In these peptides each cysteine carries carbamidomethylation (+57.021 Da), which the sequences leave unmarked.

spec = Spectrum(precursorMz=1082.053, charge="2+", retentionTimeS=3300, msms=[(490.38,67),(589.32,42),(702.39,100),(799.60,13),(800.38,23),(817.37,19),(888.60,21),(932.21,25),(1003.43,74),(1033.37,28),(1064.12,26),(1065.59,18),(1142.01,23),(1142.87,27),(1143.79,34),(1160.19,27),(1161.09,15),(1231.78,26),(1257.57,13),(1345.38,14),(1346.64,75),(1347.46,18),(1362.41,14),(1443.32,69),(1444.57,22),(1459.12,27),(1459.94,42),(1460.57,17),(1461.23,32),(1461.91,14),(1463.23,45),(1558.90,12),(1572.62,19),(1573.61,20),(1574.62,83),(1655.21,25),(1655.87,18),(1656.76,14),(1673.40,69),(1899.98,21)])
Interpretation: ELNYAIIDEVDSVLVDEAR (prob. 90%)
PTMs: none
Formula: C94H151N23O35
Calculated mass: 2162.0743 Da
Intensity explained: 59%
Bond coverage: 10 of 18
From protein: Protein translocase subunit SecA (secA, A0A1F2PM99)
Protein's organism: Acetobacterium wieringae
Observed mass: 2162.091 Da
Residues whose order the peaks leave open: E1-A5, E9-V10, D16-R19
Peaks accounted for:
490.38  y4
589.32  y5
702.39  y6
799.60  b7-H2O
800.38  b7-NH3
817.37  b7
888.60  y8
932.21  b8
1003.43  y9
1231.78  y11
1257.57  b11-H2O
1346.64  y12
1347.46  y12 isotope
1362.41  b12
1459.94  y13
1461.91  b13
1572.62  y14
1573.61  y14 isotope
1574.62  b14
1655.87  b15-H2O
1656.76  b15-H2O isotope
1899.98  b17-H2O

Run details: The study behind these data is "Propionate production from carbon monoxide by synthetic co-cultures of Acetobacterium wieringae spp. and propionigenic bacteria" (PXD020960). Species in the dataset: Acetobacterium wieringae and Anaerotignum neopropionicum DSM 3847. Sample details: strain: Acetobacterium wieringae strain JM + Anaerotignum neopropionicum DSM 3847; material: cell pellet; treatment: carbon monoxide with 20 mM acetate; medium: basal medium with 1 mM formate, 0.1 g/L yeast extract, 20 mM acetate, CO/N2/CO2 (50:30:20) headspace; time: day 4; extract: SDS lysate, in-gel trypsin digest; fraction: gel slice 1. Protease: trypsin. Fragmentation was carried out by CID, with LTQ Orbitrap as the instrument. Fragments were measured at unit resolution, so match them within 0.5 m/z.